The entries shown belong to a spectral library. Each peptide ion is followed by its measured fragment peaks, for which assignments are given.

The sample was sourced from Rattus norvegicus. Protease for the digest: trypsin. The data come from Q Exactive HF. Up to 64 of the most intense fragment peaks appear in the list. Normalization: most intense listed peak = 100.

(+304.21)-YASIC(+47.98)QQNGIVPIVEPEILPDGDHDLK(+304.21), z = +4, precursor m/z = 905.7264
172.07 4.92 "int. NG"
183.15 32.91 "int. PI-CO"
197.13 4.89 "int. VP"
211.14 28.56 "int. PI"
227.10 13.02 "int. EP"
280.06 5.53 "int. C(+47.98)Q"
285.16 4.57 "int. NGI"
300.13 8.19 "int. QNG"
310.21 21.88 "int. IVP"
340.19 20.90 "int. PEI"
391.09 3.74
411.16 6.52
411.26 5.96
423.22 3.79
428.19 4.97 "int. QQNG"
439.25 26.20 "int. PIVE"
440.28 3.92 "a1"
451.32 11.03 "y1"
453.27 8.78 "int. PEIL"
468.28 43.73 "b1"
538.32 4.24
539.31 39.14 "b2"
562.16 4.50
564.40 14.14 "y2"
568.30 3.71
579.18 13.84
582.31 3.95
608.34 6.68 "b3-H2O"
626.35 36.69 "b3"
665.35 9.31 "int. PIVEPE"
679.43 8.97 "y3"
711.44 8.09 "a4"
721.42 19.71 "b4-H2O"
738.43 3.73
739.43 88.62 "b4"
750.31 4.17
778.43 10.05
779.30 3.96
782.47 28.47
808.45 16.32
816.49 19.58 "y4"
850.34 4.50
890.42 4.56 "b5"
891.52 5.94
907.45 4.83
936.51 12.36
988.54 20.61 "y6"
1018.48 8.78 "b6"
1103.57 4.80 "y7"
1146.54 7.77 "b7"
1182.61 6.49 "y8-H2O"
1200.62 100.00 "y8"
1260.58 5.94 "b8"
1300.58 11.57 "b9-NH3"
1313.70 31.03 "y9"
1317.61 47.12 "b9"
1426.79 11.29 "y10"
1634.87 6.03 "y12-H2O"
1652.88 95.65 "y12"
1763.91 14.48 "y13-H2O"
1781.92 12.35 "y13"
1880.99 16.33 "y14"
2091.13 38.21 "y16"
2190.20 5.72 "y17"
Conf.: good, 90%

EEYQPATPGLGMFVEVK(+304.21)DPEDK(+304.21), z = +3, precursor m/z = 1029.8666
136.08 45.92 "imm Y"
138.05 4.88
141.10 3.43
155.08 3.63
169.10 8.72
181.10 12.09
230.17 6.00
231.10 7.37 "a2"
241.08 6.08 "b2-H2O"
252.13 3.62 "int. PAT-H2O"
259.09 22.88 "b2"
270.14 11.18 "int. PAT"
275.10 3.38
292.13 21.02
305.21 4.02 "intact tag"
376.15 3.81
381.18 2.90
404.14 9.91 "b3-H2O"
421.17 5.51 "int. EYQ"
422.16 6.46 "b3"
439.18 4.37
451.32 16.64 "y1"
456.23 3.04 "int. PGLGM"
532.20 3.60 "b4-H2O"
550.21 4.43 "b4"
566.35 5.94 "y2"
575.30 4.13
603.30 5.11 "int. PGLGMF"
702.36 4.56
776.45 4.50 "int. EVK(+304.21)D"
791.44 5.08
792.44 70.17 "y4"
819.35 4.06 "b7"
831.41 6.54
858.43 5.73
907.47 9.91 "y5"
907.52 5.36 "y10++"
930.48 4.33
986.49 6.48
1022.58 4.29
1210.65 7.38
1339.77 17.42 "y6"
1362.78 7.62
1438.84 14.97 "y7"
1477.80 31.37
1567.88 18.68 "y8"
1578.85 3.09
1666.95 13.84 "y9"
1746.94 6.16
1818.93 3.19
1845.96 3.12
1944.06 5.68
2001.08 21.81
2108.10 3.30
2112.12 9.73
2114.16 5.79
2171.18 9.22
2250.23 6.21
2268.24 100.00
2351.27 4.57
2369.28 15.31
2519.36 6.52
2537.37 23.47
2647.42 4.77
Conf.: firm, 99%

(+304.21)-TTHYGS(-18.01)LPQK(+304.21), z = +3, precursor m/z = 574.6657
110.07 81.40 "imm H"
111.06 2.60
115.09 4.31
120.08 2.08
136.08 39.62 "imm Y"
175.12 1.85
198.12 2.14 "int. PQ-CO"
226.12 4.85 "int. PQ"
230.17 7.44
233.18 2.86
280.17 2.16 "int. S(-18.01)LP"
290.11 10.91 "int. YGS(-18.01)"
301.13 1.80 "int. HY"
305.21 8.97 "intact tag"
322.19 2.49
323.22 8.94
388.29 5.32
406.26 10.29 "b1"
427.17 2.26 "int. HYGS(-18.01)"
440.28 2.61
450.32 2.04
451.32 42.31 "y1"
463.28 6.77
466.74 3.68
479.31 3.45 "a2"
489.30 13.92 "b2-H2O"
506.30 2.24
507.27 3.52
507.31 52.73 "b2"
538.35 2.99
561.37 1.88 "y2-H2O"
562.35 10.54 "y2-NH3"
572.35 4.23
579.38 17.94 "y2"
600.34 11.41
616.37 47.46 "a3"
621.43 1.91
626.36 12.31 "b3-H2O"
641.40 2.85
644.37 87.01 "b3"
659.40 6.57 "y3-NH3"
675.43 4.23
676.43 100.00 "y3"
720.36 2.16
768.49 1.79
773.34 2.43
779.44 9.03 "a4"
789.52 3.12 "y4"
807.43 17.29 "b4"
858.54 18.30 "y5"
864.45 25.42 "b5"
915.56 3.91 "y6"
933.47 95.80 "b6"
987.54 2.12
1015.43 1.97
1018.57 6.73 "a7"
1046.56 7.62 "b7"
1120.66 2.46
1378.74 2.43
1400.66 4.13
1410.70 6.53
1560.80 4.13
1564.81 11.72
1721.93 4.34
Conf.: good, 90%